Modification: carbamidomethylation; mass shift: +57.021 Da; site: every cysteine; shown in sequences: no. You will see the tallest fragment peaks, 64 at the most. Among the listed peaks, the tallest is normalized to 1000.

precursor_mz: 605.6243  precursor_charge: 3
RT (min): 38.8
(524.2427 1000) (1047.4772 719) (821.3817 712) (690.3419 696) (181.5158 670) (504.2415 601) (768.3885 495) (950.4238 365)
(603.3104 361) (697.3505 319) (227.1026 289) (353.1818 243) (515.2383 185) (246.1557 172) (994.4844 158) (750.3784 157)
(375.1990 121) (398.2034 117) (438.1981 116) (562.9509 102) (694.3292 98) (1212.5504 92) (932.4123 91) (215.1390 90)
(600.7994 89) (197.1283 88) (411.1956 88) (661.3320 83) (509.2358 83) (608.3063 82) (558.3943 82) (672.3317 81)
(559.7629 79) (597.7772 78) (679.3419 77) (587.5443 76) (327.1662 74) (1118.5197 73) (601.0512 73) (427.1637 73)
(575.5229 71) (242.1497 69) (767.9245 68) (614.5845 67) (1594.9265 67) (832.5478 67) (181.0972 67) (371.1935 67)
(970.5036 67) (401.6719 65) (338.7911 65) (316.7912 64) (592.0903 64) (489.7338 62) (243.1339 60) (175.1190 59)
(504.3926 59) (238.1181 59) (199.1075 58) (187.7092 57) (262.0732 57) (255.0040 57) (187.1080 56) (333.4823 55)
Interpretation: ELQGPTAAPEMSVEEAR
Confidence: 0.99
Elemental formula: C75H123N21O29S | Calculated monoisotopic mass: 1813.8516 Da | Error: -0.3 ppm | Bonds covered: 13 of 16 | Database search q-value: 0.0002 | Residues the ladder does not order: E1-L2, P5-A7
Assigned peaks:
(524.2427 1000) [y9²⁺] (1047.4772 719) [y9] (821.3817 712) [y7] (690.3419 696) [y6] (181.5158 670) [unassigned] (504.2415 601) [y4] (768.3885 495) [b8] (950.4238 365) [y8]
(603.3104 361) [y5] (697.3505 319) [b7] (227.1026 289) [internal PE] (353.1818 243) [b3-H2O] (515.2383 185) [y9-H2O²⁺] (246.1557 172) [y2] (994.4844 158) [b10] (750.3784 157) [b8-H2O]
(375.1990 121) [y3] (398.2034 117) [unassigned] (438.1981 116) [unassigned] (562.9509 102) [unassigned] (694.3292 98) [y13²⁺] (1212.5504 92) [b12] (932.4123 91) [y8-H2O] (215.1390 90) [a2]
(600.7994 89) [unassigned] (197.1283 88) [unassigned] (411.1956 88) [y7²⁺] (661.3320 83) [unassigned] (509.2358 83) [unassigned] (608.3063 82) [b6-H2O] (558.3943 82) [unassigned] (672.3317 81) [y6-H2O]
(559.7629 79) [y10²⁺] (597.7772 78) [unassigned] (679.3419 77) [b7-H2O] (587.5443 76) [unassigned] (327.1662 74) [internal GPTA] (1118.5197 73) [y10] (601.0512 73) [unassigned] (427.1637 73) [unassigned]
(575.5229 71) [unassigned] (242.1497 69) [internal LQ] (767.9245 68) [unassigned] (614.5845 67) [unassigned] (1594.9265 67) [unassigned] (832.5478 67) [unassigned] (181.0972 67) [internal PT-H2O] (371.1935 67) [b3]
(970.5036 67) [unassigned] (401.6719 65) [unassigned] (338.7911 65) [unassigned] (316.7912 64) [unassigned] (592.0903 64) [unassigned] (489.7338 62) [unassigned] (243.1339 60) [b2] (175.1190 59) [y1]
(504.3926 59) [unassigned] (238.1181 59) [unassigned] (199.1075 58) [internal PT] (187.7092 57) [unassigned] (262.0732 57) [unassigned] (255.0040 57) [unassigned] (187.1080 56) [internal SV] (333.4823 55) [unassigned]

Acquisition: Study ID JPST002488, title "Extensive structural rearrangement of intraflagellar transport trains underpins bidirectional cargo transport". The analysed material came from Chlamydomonas reinhardtii. The study determines the structure of retrograde intraflagellar transport trains in Chlamydomonas cilia using cryo-electron tomography and in situ cross-linking mass spectrometry. Cilia from a temperature-sensitive dynein-2 mutant, shifted to the restrictive temperature to enrich retrograde trains, were cross-linked with DSSO during deciliation. Size-exclusion fractions of the digest were analysed by LC-MS in two independent preparations. The proteins had been digested by trypsin. The peptides were measured on Orbitrap Eclipse.